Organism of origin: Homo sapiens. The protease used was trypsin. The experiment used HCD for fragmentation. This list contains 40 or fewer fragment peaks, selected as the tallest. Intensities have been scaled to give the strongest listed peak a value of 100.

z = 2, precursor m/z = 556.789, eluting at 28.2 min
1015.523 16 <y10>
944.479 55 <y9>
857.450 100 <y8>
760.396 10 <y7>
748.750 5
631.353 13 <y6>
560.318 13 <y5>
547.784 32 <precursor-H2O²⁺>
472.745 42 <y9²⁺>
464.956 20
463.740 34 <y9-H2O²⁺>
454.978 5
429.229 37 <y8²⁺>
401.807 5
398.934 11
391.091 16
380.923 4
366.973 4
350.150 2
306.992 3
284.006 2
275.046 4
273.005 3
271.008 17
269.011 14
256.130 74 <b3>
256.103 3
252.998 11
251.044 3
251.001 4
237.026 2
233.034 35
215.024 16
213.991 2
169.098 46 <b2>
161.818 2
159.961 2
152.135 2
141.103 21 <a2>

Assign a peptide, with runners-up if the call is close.
PASPEAGNTLR
Est. probability: 99%